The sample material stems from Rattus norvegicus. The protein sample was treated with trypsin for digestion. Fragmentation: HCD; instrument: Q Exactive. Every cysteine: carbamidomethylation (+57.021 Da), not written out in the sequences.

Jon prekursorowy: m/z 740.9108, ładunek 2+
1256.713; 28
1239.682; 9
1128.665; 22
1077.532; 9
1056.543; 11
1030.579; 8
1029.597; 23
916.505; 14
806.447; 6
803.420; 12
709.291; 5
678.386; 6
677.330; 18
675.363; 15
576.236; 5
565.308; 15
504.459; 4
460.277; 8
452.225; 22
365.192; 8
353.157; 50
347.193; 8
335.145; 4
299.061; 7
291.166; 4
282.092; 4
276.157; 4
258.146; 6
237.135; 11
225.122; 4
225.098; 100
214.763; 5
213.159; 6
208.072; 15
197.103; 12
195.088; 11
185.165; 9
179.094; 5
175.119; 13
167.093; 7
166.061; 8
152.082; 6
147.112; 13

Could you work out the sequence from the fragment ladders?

Precursor (2+) at m/z 740.9108: neutral mass 1479.807 Da.

In the y series, reading runs from the C-terminus and begins at water plus a proton (19.018):
y1 147.112: +128.094 = K
y2 276.157: +129.045 = E
y3 347.193: +71.036 = A
y4 460.277: +113.084 = L/I
y6 675.363: +215.086 = maybe N + T, or Q + S; order not shown
y7 803.420: +128.057 = Q
y8 916.505: +113.085 = L/I
y9 1029.597: +113.092 = L/I
y10 1128.665: +99.068 = V
y11 1256.713: +128.048 = Q
MH+ minus the last y ion: 224.10 = maybe H + S; order not shown

Start at 1.007 (a proton) and follow the b series from the N-terminus:
b2 225.098: +224.091 = maybe H + S; order not shown
b3 353.157: +128.059 = Q
b4 452.225: +99.068 = V
b5 565.308: +113.083 = L/I
b6 678.386: +113.078 = L/I
b7 806.447: +128.061 = Q

Partial sequence: {224.091}QVLLQ{215.086}LAEK. L stands for leucine or isoleucine, which have the same mass.

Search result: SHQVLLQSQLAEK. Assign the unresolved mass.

224.091 Da is SH, whose residues add up to 224.091.
215.086 Da is SQ, whose residues add up to 215.091.
Whole peptide: calculated 1479.805 Da, measured 1479.807.

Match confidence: near certain, 99%
Fragment matches: 147.112 is y1, 276.157 is y2, 347.193 is y3, 460.277 is y4, 675.363 is y6, 803.420 is y7, 916.505 is y8, 1029.597 is y9, 1128.665 is y10, 1256.713 is y11, 225.098 is b2, 353.157 is b3, 452.225 is b4, 565.308 is b5, 678.386 is b6, 806.447 is b7, 258.146 is y2-H2O, 1239.682 is y11-NH3, 335.145 is b3-H2O, 197.103 is a2, 185.165 is VL-CO internal, 213.159 is VL internal, 365.192 is HQV internal